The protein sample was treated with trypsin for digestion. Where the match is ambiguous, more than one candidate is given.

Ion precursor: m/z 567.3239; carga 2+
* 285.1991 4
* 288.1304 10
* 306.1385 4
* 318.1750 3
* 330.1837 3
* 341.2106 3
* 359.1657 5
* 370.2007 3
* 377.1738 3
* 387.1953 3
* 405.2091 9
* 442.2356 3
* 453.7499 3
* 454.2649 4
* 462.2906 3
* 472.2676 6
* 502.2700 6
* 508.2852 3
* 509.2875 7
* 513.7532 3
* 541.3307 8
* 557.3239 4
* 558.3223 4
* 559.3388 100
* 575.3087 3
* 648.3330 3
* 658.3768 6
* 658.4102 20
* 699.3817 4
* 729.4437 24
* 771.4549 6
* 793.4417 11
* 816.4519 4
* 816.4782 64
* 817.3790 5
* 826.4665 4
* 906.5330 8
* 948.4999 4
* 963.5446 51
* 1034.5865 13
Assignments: y5+ 559.3388, y7+ 729.4437, y8+ 816.4782, y9+ 963.5446, y10+ 1034.5865, b3+ 318.1750, b4+ 405.2091, b6+ 575.3087, y10-NH3++ 509.2875, b4-H2O+ 387.1953, b6-H2O+ 557.3239, p-H2O++ 558.3223
Candidate: VAFSVARAGQK, probable
Calculated monoisotopic mass: 1132.6353 Da
Explained intensity: 65%
Backbone bonds with an ion: 5 of 10
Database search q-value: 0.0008
Source protein: Large ribosomal subunit protein uL3 (RPL3, P39023)
Location: 262-272
Taxon: Homo sapiens